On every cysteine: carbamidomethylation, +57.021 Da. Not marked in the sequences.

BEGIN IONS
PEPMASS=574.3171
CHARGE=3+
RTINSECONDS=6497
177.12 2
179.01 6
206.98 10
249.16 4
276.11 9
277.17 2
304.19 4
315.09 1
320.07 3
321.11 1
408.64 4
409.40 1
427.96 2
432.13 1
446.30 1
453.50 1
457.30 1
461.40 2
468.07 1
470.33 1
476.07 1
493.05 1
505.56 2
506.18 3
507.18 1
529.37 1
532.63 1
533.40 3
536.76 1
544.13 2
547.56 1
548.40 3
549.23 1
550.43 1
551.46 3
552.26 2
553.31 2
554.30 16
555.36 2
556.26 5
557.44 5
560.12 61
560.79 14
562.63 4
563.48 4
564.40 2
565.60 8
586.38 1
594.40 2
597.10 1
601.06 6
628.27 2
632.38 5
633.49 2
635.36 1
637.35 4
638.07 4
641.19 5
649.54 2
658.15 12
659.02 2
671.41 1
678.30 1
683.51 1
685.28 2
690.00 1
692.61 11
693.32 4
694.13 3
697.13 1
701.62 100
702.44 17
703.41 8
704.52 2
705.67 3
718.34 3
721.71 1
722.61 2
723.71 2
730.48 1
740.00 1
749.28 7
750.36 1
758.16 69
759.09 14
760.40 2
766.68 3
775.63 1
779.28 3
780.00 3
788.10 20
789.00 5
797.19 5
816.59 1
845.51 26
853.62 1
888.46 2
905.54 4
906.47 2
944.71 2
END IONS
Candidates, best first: {"(carb)-YLSNVRELASRLEK": "highly likely"}
Mods: carbamylation on the N-terminus
Molecular formula: C74H125N23O24
Precursor mass error: +1.6 ppm
Backbone bonds with an ion: 8 of 13
Protein match: Probable nitrate reductase molybdenum cofactor assembly chaperone NarJ (narJ, P42178)
Organism: Bacillus subtilis
Neutral mass: 1719.929 Da
Ion assignments: 276.11 = y2, 632.38 = y5, 551.46 = y9(2+), 601.06 = y10(2+), 701.62 = y12(2+), 758.16 = y13(2+), 206.98 = b1, 320.07 = b2, 905.54 = b7, 788.10 = b13(2+), 692.61 = y12-18(2+), 179.01 = a1, 658.15 = y11(2+) or b11-18(2+), 633.49 = y5 M+1, 906.47 = b7 M+1

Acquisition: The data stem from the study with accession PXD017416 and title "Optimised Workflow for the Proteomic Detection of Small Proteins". In terms of species, the sample is from Bacillus subtilis subsp. subtilis str. 168. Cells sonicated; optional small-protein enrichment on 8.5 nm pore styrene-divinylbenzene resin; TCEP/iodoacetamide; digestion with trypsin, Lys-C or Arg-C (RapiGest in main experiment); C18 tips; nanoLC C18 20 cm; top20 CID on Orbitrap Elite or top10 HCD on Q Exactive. Conditions of this sample: strain: 168 trp+; material: cells; extract: Lys-C digest; method: LTQ Orbitrap Elite, CID. Digestion: trypsin. The experiment used CID for fragmentation. Fragments were measured at unit resolution, so match them within 0.5 m/z.